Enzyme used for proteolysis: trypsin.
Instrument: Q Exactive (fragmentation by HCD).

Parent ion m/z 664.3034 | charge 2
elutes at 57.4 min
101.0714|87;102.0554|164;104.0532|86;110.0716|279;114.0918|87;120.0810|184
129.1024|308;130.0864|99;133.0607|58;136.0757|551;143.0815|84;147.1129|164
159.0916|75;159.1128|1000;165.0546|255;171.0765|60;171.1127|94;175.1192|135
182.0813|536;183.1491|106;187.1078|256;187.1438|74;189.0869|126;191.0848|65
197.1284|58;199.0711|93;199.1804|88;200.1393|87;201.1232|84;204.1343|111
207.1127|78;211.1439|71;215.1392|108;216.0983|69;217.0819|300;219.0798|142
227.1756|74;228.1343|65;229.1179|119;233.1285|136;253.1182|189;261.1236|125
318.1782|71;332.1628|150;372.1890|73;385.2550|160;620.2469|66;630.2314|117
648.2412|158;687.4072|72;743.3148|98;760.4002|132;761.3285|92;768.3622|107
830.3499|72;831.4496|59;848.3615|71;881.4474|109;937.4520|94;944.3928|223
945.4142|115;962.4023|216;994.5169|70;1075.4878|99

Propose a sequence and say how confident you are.
ESMYHISNLAY
P(correct): 99%

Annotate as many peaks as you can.
102.0554 a1, 104.0532 imm M, 110.0716 imm H, 136.0757 imm Y, 182.0813 y1, 189.0869 a2, 199.0711 b2-H2O, 217.0819 b2, 253.1182 y2, 620.2469 a5, 630.2314 b5-H2O, 648.2412 b5, 743.3148 b6-H2O, 761.3285 b6, 830.3499 b7-H2O, 848.3615 b7, 944.3928 b8-H2O, 962.4023 b8, 1075.4878 b9

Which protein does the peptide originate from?
Protein bicaudal D (BicD, P16568), residues 264 to 274.

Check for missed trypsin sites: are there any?
Count: 0.